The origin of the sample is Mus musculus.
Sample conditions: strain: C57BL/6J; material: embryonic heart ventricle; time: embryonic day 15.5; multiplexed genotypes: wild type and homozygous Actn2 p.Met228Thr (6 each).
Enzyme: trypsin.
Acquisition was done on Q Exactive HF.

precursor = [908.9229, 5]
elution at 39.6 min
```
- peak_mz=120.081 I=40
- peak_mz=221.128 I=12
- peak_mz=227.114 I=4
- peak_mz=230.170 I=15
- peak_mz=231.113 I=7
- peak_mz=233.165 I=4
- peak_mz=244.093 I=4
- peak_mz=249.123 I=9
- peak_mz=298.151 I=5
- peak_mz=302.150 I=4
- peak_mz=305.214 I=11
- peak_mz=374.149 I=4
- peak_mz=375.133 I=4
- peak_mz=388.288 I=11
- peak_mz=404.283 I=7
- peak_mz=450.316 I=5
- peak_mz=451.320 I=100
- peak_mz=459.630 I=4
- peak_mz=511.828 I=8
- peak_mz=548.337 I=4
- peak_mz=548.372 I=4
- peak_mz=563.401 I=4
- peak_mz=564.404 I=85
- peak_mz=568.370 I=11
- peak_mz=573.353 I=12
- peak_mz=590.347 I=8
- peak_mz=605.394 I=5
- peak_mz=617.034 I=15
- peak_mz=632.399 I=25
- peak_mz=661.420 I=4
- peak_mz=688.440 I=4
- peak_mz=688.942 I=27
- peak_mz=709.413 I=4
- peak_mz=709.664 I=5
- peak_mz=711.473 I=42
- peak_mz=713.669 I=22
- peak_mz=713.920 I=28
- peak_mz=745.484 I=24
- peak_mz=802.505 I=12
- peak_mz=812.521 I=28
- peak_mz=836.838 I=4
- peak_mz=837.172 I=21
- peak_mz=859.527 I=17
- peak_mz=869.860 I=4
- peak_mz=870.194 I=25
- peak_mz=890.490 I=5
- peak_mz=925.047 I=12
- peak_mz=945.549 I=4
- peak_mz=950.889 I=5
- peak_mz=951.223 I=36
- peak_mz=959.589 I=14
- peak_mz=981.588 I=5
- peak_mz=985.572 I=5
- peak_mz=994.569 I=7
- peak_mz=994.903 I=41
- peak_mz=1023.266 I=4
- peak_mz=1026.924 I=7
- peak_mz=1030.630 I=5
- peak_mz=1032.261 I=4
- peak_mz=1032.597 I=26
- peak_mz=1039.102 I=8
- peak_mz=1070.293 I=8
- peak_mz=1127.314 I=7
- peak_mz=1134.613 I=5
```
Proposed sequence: (+304.21)-VADK(+304.21)IQLINNMLDK(+304.21)VNEMIIGGGMAFTFLK(+304.21)
Conf.: almost certain
Formula: C181[13C]28H347N41[15N]8O54S3 | Calculated monoisotopic mass: 4539.5777 Da | Intensity explained: 77% | Backbone bonds with an ion: 25 of 29 | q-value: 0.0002 | Organism: Mus musculus | Observed mass: 4539.578 Da | Order taken from the database: A2-D3, N16-E17
Identified fragments: F immonium 120.081, int(FT-CO) 221.128, int(FT-H2O) 231.113, int(NE) 244.093, int(FT) 249.123, tag ion 305.214, int(NEM) 375.133, b1 404.283, y1 451.320, b4++ 511.828, int(DK(+304.21)) 548.337, y2 564.404, b5++ 568.370, b3 590.347, b6++ 632.399, int(DK(+304.21)I) 661.420, b7++ 688.942, y3 711.473, b8++ 745.484, b9++ 802.505, y4 812.521, b14+++ 837.172, b10++ 859.527, b15+++ 870.194, b11++ 925.047, b17+++ 951.223, y5 959.589, b12++ 981.588, b18+++ 994.903, y6 1030.630, b19+++ 1032.597, b13++ 1039.102, b20+++ 1070.293, b23+++ 1127.314